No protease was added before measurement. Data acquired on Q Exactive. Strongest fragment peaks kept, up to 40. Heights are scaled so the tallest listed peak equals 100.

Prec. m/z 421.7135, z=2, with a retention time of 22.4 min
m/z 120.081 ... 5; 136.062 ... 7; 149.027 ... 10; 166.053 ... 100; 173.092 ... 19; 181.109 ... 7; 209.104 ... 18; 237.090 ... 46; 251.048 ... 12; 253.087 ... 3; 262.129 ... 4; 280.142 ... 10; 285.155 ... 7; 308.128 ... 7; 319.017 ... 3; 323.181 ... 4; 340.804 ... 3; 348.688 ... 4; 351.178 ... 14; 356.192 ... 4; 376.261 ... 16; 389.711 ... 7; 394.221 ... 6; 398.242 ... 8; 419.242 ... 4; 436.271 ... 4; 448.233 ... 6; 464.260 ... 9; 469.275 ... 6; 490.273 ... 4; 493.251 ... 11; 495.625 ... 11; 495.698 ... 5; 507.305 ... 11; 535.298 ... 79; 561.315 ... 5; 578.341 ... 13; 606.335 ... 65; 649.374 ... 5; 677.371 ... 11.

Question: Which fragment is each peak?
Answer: 166.053 is y1 +M[Oxidation] | 237.090 is y2 +A | 308.128 is y3 +A | 209.104 is b2 +HA | 280.142 is b3 +A | 351.178 is b4 +A | 535.298 is b6 +AL | 606.335 is b7 +A | 677.371 is b8 +A | 173.092 is y2-CH4SO | 262.129 is b3-H2O | 181.109 is a2 | 323.181 is a4 | 507.305 is a6 | 578.341 is a7 | 649.374 is a8 | 389.711 is parent-CH4SO²⁺ | 285.155 is AAAA internal

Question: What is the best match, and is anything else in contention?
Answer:
  HAAAALAAM[Oxidation], 0.99

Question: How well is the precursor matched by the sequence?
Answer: A theoretical m/z of 421.7131 puts the error at +1.0 ppm.

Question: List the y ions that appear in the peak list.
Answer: y1, y2 and y3.